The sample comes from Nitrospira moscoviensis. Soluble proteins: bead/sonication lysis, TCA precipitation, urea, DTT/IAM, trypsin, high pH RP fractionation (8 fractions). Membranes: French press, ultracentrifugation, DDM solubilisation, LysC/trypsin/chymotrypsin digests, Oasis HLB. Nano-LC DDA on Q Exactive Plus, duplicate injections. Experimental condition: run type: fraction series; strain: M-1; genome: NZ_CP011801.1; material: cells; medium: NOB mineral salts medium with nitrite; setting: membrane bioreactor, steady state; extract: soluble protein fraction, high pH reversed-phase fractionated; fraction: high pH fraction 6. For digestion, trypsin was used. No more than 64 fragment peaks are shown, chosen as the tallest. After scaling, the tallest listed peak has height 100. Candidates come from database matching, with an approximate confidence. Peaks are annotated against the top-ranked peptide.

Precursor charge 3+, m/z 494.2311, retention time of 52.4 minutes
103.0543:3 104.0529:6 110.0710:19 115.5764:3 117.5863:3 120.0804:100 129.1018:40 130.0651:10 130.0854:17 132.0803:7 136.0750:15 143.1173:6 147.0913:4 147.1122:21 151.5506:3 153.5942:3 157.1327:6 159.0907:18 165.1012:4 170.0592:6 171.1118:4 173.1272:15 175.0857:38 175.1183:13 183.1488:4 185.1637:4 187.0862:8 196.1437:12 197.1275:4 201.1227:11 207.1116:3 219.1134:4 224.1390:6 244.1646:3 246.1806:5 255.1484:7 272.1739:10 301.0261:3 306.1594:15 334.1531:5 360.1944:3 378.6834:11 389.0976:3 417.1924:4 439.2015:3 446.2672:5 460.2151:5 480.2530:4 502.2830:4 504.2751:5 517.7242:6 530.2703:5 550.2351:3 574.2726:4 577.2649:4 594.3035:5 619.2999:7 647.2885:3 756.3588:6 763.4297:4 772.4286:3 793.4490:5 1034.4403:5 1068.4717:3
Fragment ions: H immonium 110.0710 | F immonium 120.0804 | y1-H2O+ 129.1018 | y1-NH3+ 130.0854 | Y immonium 136.0750 | y1+ 147.1122 | W immonium 159.0907 | y2+ 246.1806 | a2+ 306.1594 | b2+ 334.1531 | y7++ 378.6834 | y8++ 460.2151 | y5+ 504.2751 | y9++ 517.7242 | y10++ 574.2726 | y6+ 619.2999 | y7+ 756.3588 | y9+ 1034.4403
First choice: FWIDYHDNGSVK (confident)
Modified residues: none | Formula: C69H93N17O20 | Theoretical neutral mass: 1479.6783 Da | Precursor error: -4.6 ppm | Matched intensity: 52% | Cleavages seen: 8 of 11 | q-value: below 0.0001 | Protein match: Putative Cytochrome c biogenesis protein, ResB-like (NITMOv2_0705, A0A0K2G842) | Organism: Nitrospira moscoviensis | Measured neutral mass: 1479.671 Da